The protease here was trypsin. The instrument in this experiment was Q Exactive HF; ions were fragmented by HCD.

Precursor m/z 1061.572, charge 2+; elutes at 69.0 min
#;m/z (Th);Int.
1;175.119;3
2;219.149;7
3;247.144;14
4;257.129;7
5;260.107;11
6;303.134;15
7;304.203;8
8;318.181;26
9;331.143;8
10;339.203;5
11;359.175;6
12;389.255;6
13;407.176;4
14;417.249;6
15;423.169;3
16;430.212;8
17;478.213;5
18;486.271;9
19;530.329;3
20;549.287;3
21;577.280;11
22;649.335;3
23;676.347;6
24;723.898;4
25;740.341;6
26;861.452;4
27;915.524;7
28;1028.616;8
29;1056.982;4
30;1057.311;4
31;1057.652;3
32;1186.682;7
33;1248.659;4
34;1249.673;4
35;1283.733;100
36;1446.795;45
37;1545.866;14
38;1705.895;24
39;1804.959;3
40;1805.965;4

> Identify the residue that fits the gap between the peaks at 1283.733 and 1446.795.
Taking the difference yields 163.062, in agreement with tyrosine (Y), residue mass 163.063.

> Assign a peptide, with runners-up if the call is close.
* FVAVC[Carbamidomethyl]VYPSALSQAVELLR, probability 0.99

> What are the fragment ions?
175.12 [y1], 219.15 [a2], 247.14 [b2], 260.11 [int. VC[Carbamidomethyl]], 318.18 [b3], 331.14 [int. AVC[Carbamidomethyl]], 359.18 [int. VC[Carbamidomethyl]V], 389.26 [a4], 417.25 [b4], 423.17 [int. C[Carbamidomethyl]VY], 430.21 [int. VAVC[Carbamidomethyl]], 530.33 [y4], 549.29 [a5], 577.28 [b5], 676.35 [b6], 723.90 [y13 2+], 915.52 [y8], 1028.62 [y9], 1186.68 [y11], 1283.73 [y12], 1446.80 [y13], 1545.87 [y14], 1705.90 [y15], 1804.96 [y16], 1805.97 [y16 M+1]

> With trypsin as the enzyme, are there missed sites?
Zero missed sites.

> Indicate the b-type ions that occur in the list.
b2, b3, b4, b5 and b6.

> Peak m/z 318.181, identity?
The ion b3 gives the peak at m/z 318.181; it corresponds to the first 3 residues (FVA), charge 1+.

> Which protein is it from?
Deoxyribose-phosphate aldolase (deoC, P73618), residues 39 to 57.